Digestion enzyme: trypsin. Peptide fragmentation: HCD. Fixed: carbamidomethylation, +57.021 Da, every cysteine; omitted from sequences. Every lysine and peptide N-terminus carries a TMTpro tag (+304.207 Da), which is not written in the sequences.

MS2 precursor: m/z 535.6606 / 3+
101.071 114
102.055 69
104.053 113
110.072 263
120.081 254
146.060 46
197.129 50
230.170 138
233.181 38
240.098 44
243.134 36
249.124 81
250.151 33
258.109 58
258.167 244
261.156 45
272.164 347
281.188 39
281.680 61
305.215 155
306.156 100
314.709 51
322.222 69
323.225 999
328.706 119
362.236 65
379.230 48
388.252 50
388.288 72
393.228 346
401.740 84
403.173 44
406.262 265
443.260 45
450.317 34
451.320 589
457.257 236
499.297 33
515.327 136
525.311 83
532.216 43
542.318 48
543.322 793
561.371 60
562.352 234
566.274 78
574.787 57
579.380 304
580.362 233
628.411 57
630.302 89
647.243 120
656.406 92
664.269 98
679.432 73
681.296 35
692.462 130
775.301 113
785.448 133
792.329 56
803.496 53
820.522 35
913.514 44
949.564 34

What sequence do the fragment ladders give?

The precursor is at m/z 535.6606, its charge is 3+, and its neutral mass is 1603.960 Da.

The y ions, taken from the C-terminus, build up from water plus a proton (19.018):
y1 451.320: +432.302 = K(+304.21)
y2 579.380: +128.060 = Q
y3 692.462: +113.082 = L/I
y4 820.522: +128.060 = Q
y5 949.564: +129.042 = E
Going from the last y ion to the whole peptide (MH+): 655.40 = unidentified residues

b-ion series, N-terminus onward, starting at 1.007 (a proton):
b1 406.262: +405.255 = T with the terminal +304.21
b2 543.322: +137.060 = H
b3 656.406: +113.084 = L/I
b4 785.448: +129.042 = E
b5 913.514: +128.066 = Q
Last b ion to whole peptide (MH+, less water): 673.44 = unidentified residues

Peptide matched to the spectrum: THIEQIQK, computed mass 1603.954 Da. The steps do not tell L from I, so the letters chosen there are not shown by the ladders.

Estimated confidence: confident, 99%
Assignments: 101.071 [Imm-Q], 102.055 [Imm-E], 110.072 [Imm-H], 240.098 [int EQ-H2O], 243.134 [int IE], 258.109 [int EQ], 272.164 [b2^2], 281.680 [y2-NH3^2], 305.215 [tag ion], 328.706 [b3^2], 393.228 [b4^2], 406.262 [b1], 451.320 [y1], 457.257 [b5^2], 515.327 [a2], 525.311 [b2-H2O], 543.322 [b2], 561.371 [y2-H2O], 562.352 [y2-NH3], 579.380 [y2], 628.411 [a3], 656.406 [b3], 692.462 [y3], 785.448 [b4], 803.496 [y4-NH3], 820.522 [y4], 913.514 [b5], 949.564 [y5]